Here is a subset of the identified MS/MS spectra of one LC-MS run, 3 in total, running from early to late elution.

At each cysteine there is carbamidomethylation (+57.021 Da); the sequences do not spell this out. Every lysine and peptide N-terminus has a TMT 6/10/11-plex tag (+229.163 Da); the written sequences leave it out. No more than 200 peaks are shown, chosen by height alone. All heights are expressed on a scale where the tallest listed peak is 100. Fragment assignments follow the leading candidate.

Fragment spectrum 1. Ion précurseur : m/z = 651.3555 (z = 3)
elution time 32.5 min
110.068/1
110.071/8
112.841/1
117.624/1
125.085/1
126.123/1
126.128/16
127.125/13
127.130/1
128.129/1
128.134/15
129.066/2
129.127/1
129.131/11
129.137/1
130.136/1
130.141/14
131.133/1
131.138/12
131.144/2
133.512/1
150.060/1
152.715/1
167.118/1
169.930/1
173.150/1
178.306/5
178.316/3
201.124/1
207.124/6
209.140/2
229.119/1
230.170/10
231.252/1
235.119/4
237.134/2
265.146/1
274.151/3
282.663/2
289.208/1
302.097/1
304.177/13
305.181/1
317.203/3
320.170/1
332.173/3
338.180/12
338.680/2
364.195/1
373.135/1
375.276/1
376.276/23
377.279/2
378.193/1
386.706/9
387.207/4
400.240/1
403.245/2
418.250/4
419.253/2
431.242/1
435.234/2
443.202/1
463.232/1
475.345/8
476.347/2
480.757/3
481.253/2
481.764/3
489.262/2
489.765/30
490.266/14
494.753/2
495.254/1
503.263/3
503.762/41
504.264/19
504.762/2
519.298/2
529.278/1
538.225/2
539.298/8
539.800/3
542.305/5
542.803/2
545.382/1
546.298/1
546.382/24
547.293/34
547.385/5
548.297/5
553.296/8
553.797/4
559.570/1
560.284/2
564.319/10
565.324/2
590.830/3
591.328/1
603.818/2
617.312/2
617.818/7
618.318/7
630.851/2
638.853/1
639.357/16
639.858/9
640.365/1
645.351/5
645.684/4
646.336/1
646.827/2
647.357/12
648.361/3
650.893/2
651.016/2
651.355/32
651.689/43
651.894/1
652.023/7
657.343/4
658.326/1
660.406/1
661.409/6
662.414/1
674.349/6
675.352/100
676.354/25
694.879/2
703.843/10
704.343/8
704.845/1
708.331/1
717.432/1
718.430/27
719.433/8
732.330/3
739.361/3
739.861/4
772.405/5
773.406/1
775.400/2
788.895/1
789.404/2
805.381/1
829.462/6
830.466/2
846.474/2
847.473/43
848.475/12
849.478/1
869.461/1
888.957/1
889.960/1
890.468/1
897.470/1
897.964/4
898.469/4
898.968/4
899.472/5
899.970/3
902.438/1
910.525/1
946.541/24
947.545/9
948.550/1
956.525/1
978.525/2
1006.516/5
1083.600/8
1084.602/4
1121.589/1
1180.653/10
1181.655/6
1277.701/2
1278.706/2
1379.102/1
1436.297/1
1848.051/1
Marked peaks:
y1+	376.276
y2+	475.345
y3+	546.382
y4+	661.409
y5+	718.430
y6+	847.473
y7+	946.541
y8+	1083.600
y8++	542.305
y9+	1180.653
y9++	590.830
y10+	1277.701
y10++	639.357
b1+	317.203
b2+	418.250
b3+	547.293
b4+	675.352
b5+	772.405
b6+	869.461
b7+	1006.516
b7++	503.762
b8++	553.296
b9++	617.818
b11++	703.843
b12++	739.361
b13++	788.895
y6-H2O+	829.462
y11-NH3++	694.879
b2-H2O+	400.240
b3-H2O+	529.278
b4-H2O+	657.343
b4-NH3+	658.326
b7-H2O++	494.753
a1+	289.208
a3+	519.298
a4+	647.357
a7+	978.525
parent-H2O+++	645.351
parent+++	651.355
internal-VE-CO	201.124
internal-PH-CO	207.124
internal-HV-CO	209.140
internal-VE	229.119
internal-PH	235.119
internal-HV	237.134
internal-EGD	302.097
internal-PPH	332.173
internal-EGDA	373.135
internal-PPHV	431.242
internal-PHVE	463.232
internal-PPHVE	560.284
immonium H	110.071
intact tag	230.170
tag reporter	126.123
tag reporter	126.128
tag reporter	127.125
tag reporter	127.130
tag reporter	128.129
tag reporter	128.134
tag reporter	129.127
tag reporter	129.131
tag reporter	129.137
tag reporter	130.136
tag reporter	130.141
tag reporter	131.133
tag reporter	131.138
tag reporter	131.144
y1+ 13C	377.279
b2+ 13C	419.253
y2+ 13C	476.347
b7-H2O++ 13C	495.254
b7++ 13C	504.264
b7++ 13C2	504.762
y8++ 13C	542.803
y3+ 13C	547.385
b3+ 13C	548.297
b8++ 13C	553.797
y9++ 13C	591.328
b9++ 13C	618.318
y10++ 13C	639.858
y10++ 13C2	640.365
parent-H2O+++ 13C	645.684
a4+ 13C	648.361
parent+++ 13C	651.689
parent+++ 13C2	652.023
y4+ 13C	662.414
b4+ 13C	676.354
b11++ 13C	704.343
b11++ 13C2	704.845
y5+ 13C	719.433
b12++ 13C	739.861
b5+ 13C	773.406
b13++ 13C	789.404
y6-H2O+ 13C	830.466
y6+ 13C	848.475
y6+ 13C2	849.478
y7+ 13C	947.545
y7+ 13C2	948.550
y8+ 13C	1084.602
y9+ 13C	1181.655
y10+ 13C	1278.706
Sequences that fit:
  STEQPPHVEGDAVK (high)
Mods: only the fixed ones
Stretches of unproven order: none

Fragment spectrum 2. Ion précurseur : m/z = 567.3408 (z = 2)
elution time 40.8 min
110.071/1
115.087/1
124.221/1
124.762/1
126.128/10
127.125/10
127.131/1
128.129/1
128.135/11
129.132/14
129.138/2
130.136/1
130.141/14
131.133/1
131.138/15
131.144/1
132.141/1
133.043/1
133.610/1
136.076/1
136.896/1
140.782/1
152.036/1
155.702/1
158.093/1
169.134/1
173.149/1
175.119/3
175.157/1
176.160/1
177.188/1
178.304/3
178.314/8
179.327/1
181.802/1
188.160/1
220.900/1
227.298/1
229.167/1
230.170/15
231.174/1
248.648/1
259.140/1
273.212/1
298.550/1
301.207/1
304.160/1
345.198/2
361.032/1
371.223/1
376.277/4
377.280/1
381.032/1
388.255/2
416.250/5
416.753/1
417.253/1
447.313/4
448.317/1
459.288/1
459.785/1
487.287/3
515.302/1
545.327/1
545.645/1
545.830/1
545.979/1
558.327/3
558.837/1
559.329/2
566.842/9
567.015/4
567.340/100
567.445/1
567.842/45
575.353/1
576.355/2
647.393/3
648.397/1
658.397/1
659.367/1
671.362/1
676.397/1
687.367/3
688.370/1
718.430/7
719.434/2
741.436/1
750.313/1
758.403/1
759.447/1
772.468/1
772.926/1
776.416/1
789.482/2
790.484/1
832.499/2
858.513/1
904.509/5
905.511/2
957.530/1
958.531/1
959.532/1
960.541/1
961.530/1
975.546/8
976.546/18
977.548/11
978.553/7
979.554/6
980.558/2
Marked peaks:
y1+	175.119
y5+	575.353
y6+	676.397
y7+	789.482
b1+	345.198
b4+	658.397
b5+	759.447
b6+	858.513
y1-NH3+	158.093
y2-NH3+	259.140
y6-NH3+	659.367
b5-H2O+	741.436
parent++	567.340
intact tag	230.170
tag reporter	126.128
tag reporter	127.125
tag reporter	127.131
tag reporter	128.129
tag reporter	128.135
tag reporter	129.132
tag reporter	129.138
tag reporter	130.136
tag reporter	130.141
tag reporter	131.133
tag reporter	131.138
tag reporter	131.144
tag reporter 13C	132.141
intact tag 13C	231.174
parent++ 13C	567.842
y7+ 13C	790.484
Sequences that fit:
  DLTVTVTR (fairly high)
Mods: only the fixed ones
Stretches of unproven order: none

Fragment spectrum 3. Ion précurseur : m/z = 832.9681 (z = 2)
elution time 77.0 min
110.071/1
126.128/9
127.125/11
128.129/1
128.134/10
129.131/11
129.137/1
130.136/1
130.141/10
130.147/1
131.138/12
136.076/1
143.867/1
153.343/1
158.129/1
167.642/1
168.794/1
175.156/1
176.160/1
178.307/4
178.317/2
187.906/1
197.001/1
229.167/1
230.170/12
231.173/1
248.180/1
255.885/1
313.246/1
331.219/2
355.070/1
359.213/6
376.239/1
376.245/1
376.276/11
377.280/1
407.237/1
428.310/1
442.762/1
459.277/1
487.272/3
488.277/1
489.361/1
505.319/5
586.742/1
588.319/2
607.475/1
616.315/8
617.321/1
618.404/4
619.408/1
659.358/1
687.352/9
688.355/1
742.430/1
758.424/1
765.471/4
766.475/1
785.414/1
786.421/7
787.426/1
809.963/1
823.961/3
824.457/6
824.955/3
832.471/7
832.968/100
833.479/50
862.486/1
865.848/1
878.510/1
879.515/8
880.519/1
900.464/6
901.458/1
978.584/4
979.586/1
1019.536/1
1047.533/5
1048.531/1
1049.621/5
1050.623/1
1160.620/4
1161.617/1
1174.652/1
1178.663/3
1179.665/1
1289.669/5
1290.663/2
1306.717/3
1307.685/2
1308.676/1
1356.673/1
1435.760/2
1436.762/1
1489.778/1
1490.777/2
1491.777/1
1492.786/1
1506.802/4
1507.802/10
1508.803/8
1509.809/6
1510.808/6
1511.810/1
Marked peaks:
y1+	376.276
y2+	505.319
y3+	618.404
y4+	765.471
y5+	879.515
y6+	978.584
y7+	1049.621
y8+	1178.663
y9+	1306.717
b1+	359.213
b2+	487.272
b3+	616.315
b4+	687.352
b5+	786.421
b6+	900.464
b7+	1047.533
b8+	1160.620
b9+	1289.669
y5-NH3+	862.486
a1+	331.219
a2+	459.277
a3+	588.319
a4+	659.358
a5+	758.424
a7+	1019.536
parent-H2O++	823.961
parent-NH3++	824.457
parent++	832.968
intact tag	230.170
tag reporter	126.128
tag reporter	127.125
tag reporter	128.129
tag reporter	128.134
tag reporter	129.131
tag reporter	129.137
tag reporter	130.136
tag reporter	130.141
tag reporter	130.147
tag reporter	131.138
intact tag 13C	231.173
y1+ 13C	377.280
b2+ 13C	488.277
b3+ 13C	617.321
y3+ 13C	619.408
b4+ 13C	688.355
y4+ 13C	766.475
b5+ 13C	787.426
parent-NH3++ 13C	824.955
y5+ 13C	880.519
y6+ 13C	979.586
b7+ 13C	1048.531
y7+ 13C	1050.623
b8+ 13C	1161.617
y8+ 13C	1179.665
b9+ 13C	1290.663
Sequences that fit:
  EQEAVNFLEK (high)
Mods: only the fixed ones
Stretches of unproven order: none

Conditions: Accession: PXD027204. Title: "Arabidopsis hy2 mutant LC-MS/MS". The specimen is from Arabidopsis thaliana. Sample conditions: strain: Col-4; material: seedlings; genotype: wild type; medium: half-strength Murashige and Skoog, 1% sucrose, agar; fraction: 5. The sample was digested using trypsin. The fragmentation method was HCD, and the measurements were made on Orbitrap Fusion Lumos.